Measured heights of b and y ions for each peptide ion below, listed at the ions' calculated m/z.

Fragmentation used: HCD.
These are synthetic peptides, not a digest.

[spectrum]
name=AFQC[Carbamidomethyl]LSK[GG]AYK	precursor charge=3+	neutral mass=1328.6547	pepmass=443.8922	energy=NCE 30
|Mass|Relative|annotation|
|:---|:---|:---|
|710.383|100|y5|
|381.213|52|y3|
|147.113|51|y1|
|310.176|47|y2|
|823.467|43|y6|
|623.351|40|y4|
|219.113|36|b2|
|983.498|35|y7|
|347.171|13|b3|
|492.253|13|y7^2+|
|507.202|12|b4|
|556.282|5|y8^2+|
|355.695|4|y5^2+|
|629.816|4|y9^2+|
|412.237|3|y6^2+|
|949.456|3|b7|
|592.282|2|b9^2+|

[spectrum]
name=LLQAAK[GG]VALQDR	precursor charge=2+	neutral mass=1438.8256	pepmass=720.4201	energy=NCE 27
|Mass|Relative|annotation|
|:---|:---|:---|
|1085.606|100|y9|
|602.326|68|y5|
|1014.569|68|y8|
|701.394|67|y6|
|943.532|57|y7|
|607.336|51|y10^2+|
|355.234|44|b3|
|1213.665|37|y10|
|418.204|35|y3|
|531.289|35|y4|
|175.119|26|y1|
|739.446|24|b6|
|227.175|22|b2|
|497.308|19|b5|
|838.515|18|b7|
|1022.636|15|b9|
|290.146|14|y2|
|426.271|12|b4|

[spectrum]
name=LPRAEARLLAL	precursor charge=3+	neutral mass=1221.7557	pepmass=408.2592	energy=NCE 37
|Mass|Relative|annotation|
|:---|:---|:---|
|397.735|100|b7^2+|
|555.343|88|y10^2+|
|132.102|48|y1|
|510.819|44|b9^2+|
|454.277|42|b8^2+|
|203.139|14|y2|
|546.338|11|b10^2+|
|567.325|11|b5|
|856.525|11|y8|
|656.445|7|y6|
|506.817|6|y9^2+|
|638.362|4|b6|
|1020.631|4|b9|
|367.245|3|b3|
|785.488|2|y7|
|907.547|2|b8|
|794.463|1|b7|

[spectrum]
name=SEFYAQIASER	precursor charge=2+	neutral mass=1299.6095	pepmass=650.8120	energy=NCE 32
|Mass|Relative|annotation|
|:---|:---|:---|
|774.410|100|y7|
|217.082|90|b2|
|937.474|58|y8|
|703.373|51|y6|
|462.231|44|y4|
|364.150|43|b3|
|575.315|38|y5|
|1084.542|32|y9|
|391.194|21|y3|
|175.119|13|y1|
|527.214|4|b4|
|598.251|4|b5|
|304.162|3|y2|
|542.775|2|y9^2+|
|469.241|1|y8^2+|
|726.309|1|b6|

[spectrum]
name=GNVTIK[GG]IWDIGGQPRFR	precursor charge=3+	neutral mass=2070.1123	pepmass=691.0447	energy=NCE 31
|Mass|Relative|annotation|
|:---|:---|:---|
|900.997|100|y14^2+|
|793.931|88|y12^2+|
|672.862|53|y11^2+|
|850.473|48|y13^2+|
|616.320|44|y10^2+|
|172.072|39|b2|
|465.767|29|y8^2+|
|950.531|15|y15^2+|
|930.527|14|y8|
|271.140|12|b3|
|372.188|12|b4|
|175.119|8|y1|
|523.281|8|y9^2+|
|409.225|3|y7^2+|
|727.410|3|b6|
|485.272|2|b5|

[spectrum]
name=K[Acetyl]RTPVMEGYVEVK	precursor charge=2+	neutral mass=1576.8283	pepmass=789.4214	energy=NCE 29
|Mass|Relative|annotation|
|:---|:---|:---|
|1332.662|100|b11|
|246.181|92|y2|
|552.779|67|b9^2+|
|147.113|66|y1|
|1104.551|59|b9|
|941.487|56|b8|
|1203.619|42|b10|
|471.247|32|b8^2+|
|624.383|27|b5|
|602.313|26|b10^2+|
|1431.730|24|b12|
|666.834|23|b11^2+|
|375.224|14|y3|
|474.292|14|y4|
|884.466|14|b7|
|755.423|12|b6|
|694.377|11|y6|
|1150.581|9|y10|

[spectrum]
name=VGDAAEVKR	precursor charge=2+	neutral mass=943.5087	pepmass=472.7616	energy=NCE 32
|Mass|Relative|annotation|
|:---|:---|:---|
|845.448|100|y8|
|602.362|54|y5|
|673.399|46|y6|
|788.426|40|y7|
|531.325|35|y4|
|272.124|34|b3|
|423.227|34|y8^2+|
|175.119|28|y1|
|402.282|22|y3|
|157.097|18|b2|
|337.203|16|y6^2+|
|394.717|15|y7^2+|
|301.685|12|y5^2+|
|303.214|6|y2|
|343.161|5|b4|
|543.241|3|b6|

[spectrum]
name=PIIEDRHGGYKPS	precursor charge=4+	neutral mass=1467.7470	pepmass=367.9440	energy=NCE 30
|Mass|Relative|annotation|
|:---|:---|:---|
|203.103|100|y2|
|573.270|34|y10^2+|
|211.144|21|b2|
|629.812|21|y11^2+|
|331.198|14|y3|
|287.824|13|b7^3+|
|508.749|13|y9^2+|
|420.211|12|y11^3+|
|339.502|10|y9^3+|
|451.236|7|y8^2+|
|488.254|6|b9^2+|
|457.905|5|y12^3+|
|106.050|4|y1|
|301.159|4|y8^3+|
|324.228|4|b3|
|247.634|3|y4^2+|
|276.145|3|y5^2+|
|306.831|3|b8^3+|
|362.703|3|b6^2+|
|431.233|3|b7^2+|
|453.271|3|b4|
|551.282|3|y5|
|569.786|3|b10^2+|
|608.304|3|y6|
|325.838|2|b9^3+|
|373.185|2|y7^2+|
|494.261|2|y4|
|568.298|2|b5|
|724.399|2|b6|
|745.363|2|y7|
|422.891|1|b11^3+|
|459.743|1|b8^2+|

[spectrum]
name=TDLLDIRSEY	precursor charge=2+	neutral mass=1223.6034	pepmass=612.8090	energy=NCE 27
|Mass|Relative|annotation|
|:---|:---|:---|
|782.368|100|y6|
|895.452|69|y7|
|330.166|48|b3|
|217.082|44|b2|
|667.341|40|y5|
|1008.536|39|y8|
|554.257|16|y4|
|1043.537|11|b9|
|182.081|8|y1|
|827.462|8|b7|
|1123.563|7|y9|
|504.772|6|y8^2+|
|558.277|6|b5|
|443.250|5|b4|
|448.230|2|y7^2+|
|522.272|2|b9^2+|
|398.156|1|y3|
|414.235|1|b7^2+|
|914.494|1|b8|

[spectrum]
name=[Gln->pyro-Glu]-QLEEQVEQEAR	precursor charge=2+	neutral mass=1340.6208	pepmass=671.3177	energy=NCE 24
|Mass|Relative|annotation|
|:---|:---|:---|
|632.300|100|y5|
|731.368|56|y6|
|611.267|35|b5|
|503.257|34|y4|
|710.336|34|b6|
|859.427|27|y7|
|483.209|24|b4|
|354.166|23|b3|
|375.199|18|y3|
|246.156|17|y2|
|175.119|14|y1|
|225.123|8|b2|
|494.738|8|y8^2+|
|988.469|8|y8|
|430.217|6|y7^2+|
|559.260|6|y9^2+|
|839.378|4|b7|
|1096.479|4|b9|

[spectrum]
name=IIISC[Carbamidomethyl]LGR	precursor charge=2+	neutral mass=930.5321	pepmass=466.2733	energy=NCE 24
|Mass|Relative|annotation|
|:---|:---|:---|
|705.371|100|y6|
|227.175|36|b2|
|592.287|31|y5|
|818.455|8|y7|
|353.189|7|y6^2+|
|505.255|6|y4|
|340.259|2|b3|
|409.731|2|y7^2+|
|232.140|1|y2|
|345.224|1|y3|